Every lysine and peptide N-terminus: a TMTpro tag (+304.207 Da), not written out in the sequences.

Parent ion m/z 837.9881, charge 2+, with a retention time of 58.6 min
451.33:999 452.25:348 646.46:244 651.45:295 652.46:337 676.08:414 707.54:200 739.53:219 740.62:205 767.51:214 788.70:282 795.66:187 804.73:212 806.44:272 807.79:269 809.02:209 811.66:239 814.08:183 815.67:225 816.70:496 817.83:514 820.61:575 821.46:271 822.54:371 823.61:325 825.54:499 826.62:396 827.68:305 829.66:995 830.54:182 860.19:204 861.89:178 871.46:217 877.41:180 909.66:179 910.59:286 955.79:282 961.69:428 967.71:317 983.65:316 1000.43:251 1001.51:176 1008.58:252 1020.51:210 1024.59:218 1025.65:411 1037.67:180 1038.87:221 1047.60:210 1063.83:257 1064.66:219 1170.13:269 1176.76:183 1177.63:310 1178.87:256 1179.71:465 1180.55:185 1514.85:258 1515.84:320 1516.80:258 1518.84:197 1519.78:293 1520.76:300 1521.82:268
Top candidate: FWTVADTVK
Estimated confidence: probable
Error: -1.3 ppm
Intensity explained: 12%
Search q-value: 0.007
Protein match: Midasin (MDN1, Q9NU22)
Position in protein: 2727-2735
Taxon: Homo sapiens
Observed mass: 1673.962 Da
Labelled peaks:
451.33 999 y1
452.25 348 n/a
646.46 244 n/a
651.45 295 y3
652.46 337 n/a
676.08 414 n/a
707.54 200 n/a
739.53 219 b3
740.62 205 n/a
767.51 214 n/a
788.70 282 n/a
795.66 187 n/a
804.73 212 n/a
806.44 272 n/a
807.79 269 n/a
809.02 209 n/a
811.66 239 n/a
814.08 183 n/a
815.67 225 n/a
816.70 496 n/a
817.83 514 n/a
820.61 575 n/a
821.46 271 n/a
822.54 371 n/a
823.61 325 n/a
825.54 499 n/a
826.62 396 n/a
827.68 305 n/a
829.66 995 n/a
830.54 182 n/a
860.19 204 n/a
861.89 178 n/a
871.46 217 n/a
877.41 180 n/a
909.66 179 b5
910.59 286 n/a
955.79 282 n/a
961.69 428 n/a
967.71 317 n/a
983.65 316 n/a
1000.43 251 n/a
1001.51 176 n/a
1008.58 252 n/a
1020.51 210 y7-NH3
1024.59 218 b6
1025.65 411 n/a
1037.67 180 y7
1038.87 221 n/a
1047.60 210 n/a
1063.83 257 n/a
1064.66 219 n/a
1170.13 269 n/a
1176.76 183 n/a
1177.63 310 n/a
1178.87 256 n/a
1179.71 465 n/a
1180.55 185 n/a
1514.85 258 n/a
1515.84 320 n/a
1516.80 258 n/a
1518.84 197 n/a
1519.78 293 n/a
1520.76 300 n/a
1521.82 268 n/a

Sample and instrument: Sample origin: Homo sapiens. Trypsin digestion with RapiGest, TMTpro 16plex labelling, C18 SPE, Accucore150 column 180 min gradient, Orbitrap Fusion Lumos, MS3 TMT with real-time search. Sample details: strain: HEK293T; material: cultured cells; extract: AHA-labelled newly synthesized proteins, streptavidin enrichment. Digested with trypsin. Measured on Orbitrap Fusion Lumos (CID). Low-resolution MS/MS; allow 0.5 m/z on fragment masses.